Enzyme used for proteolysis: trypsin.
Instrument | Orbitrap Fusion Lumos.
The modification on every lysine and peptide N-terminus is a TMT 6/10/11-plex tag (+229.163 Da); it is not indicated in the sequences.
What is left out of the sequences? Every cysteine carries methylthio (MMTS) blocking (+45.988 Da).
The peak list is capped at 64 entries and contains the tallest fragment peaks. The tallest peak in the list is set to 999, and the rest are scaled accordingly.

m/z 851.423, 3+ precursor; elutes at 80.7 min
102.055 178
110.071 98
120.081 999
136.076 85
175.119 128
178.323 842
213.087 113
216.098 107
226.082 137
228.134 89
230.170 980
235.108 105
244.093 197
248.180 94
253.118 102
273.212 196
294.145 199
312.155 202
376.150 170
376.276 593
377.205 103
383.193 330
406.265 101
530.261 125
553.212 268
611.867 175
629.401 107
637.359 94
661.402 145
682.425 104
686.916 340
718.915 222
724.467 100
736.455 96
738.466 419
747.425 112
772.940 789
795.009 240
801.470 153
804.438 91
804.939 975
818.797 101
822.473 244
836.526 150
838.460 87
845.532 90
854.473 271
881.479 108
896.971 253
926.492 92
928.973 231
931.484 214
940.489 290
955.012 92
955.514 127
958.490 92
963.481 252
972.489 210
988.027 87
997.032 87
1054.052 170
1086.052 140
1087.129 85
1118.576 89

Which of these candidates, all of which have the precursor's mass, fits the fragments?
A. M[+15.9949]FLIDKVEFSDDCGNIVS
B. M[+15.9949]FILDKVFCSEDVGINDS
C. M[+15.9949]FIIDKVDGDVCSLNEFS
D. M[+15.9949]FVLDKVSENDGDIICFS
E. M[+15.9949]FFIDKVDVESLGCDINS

Choice C (M[+15.9949]FIIDKVDGDVCSLNEFS). Per candidate, the matched b and y ions number 4 for A, 4 for B, 12 for C, 2 for D and 1 for E.

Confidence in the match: confident, 99%
Marked peaks:
- y2, 253.118
- b1, 377.205
- b3, 637.359
- b6²⁺, 611.867
- b7²⁺, 661.402
- b8²⁺, 718.915
- b9²⁺, 747.425
- b10²⁺, 804.939
- b11²⁺, 854.473
- b12²⁺, 928.973
- b13²⁺, 972.489
- b15²⁺, 1086.052
- y2-H2O, 235.108
- b5-CH4SO, 801.470
- b13-H2O²⁺, 963.481
- E immonium, 102.055
- F immonium, 120.081
- tag ion, 230.170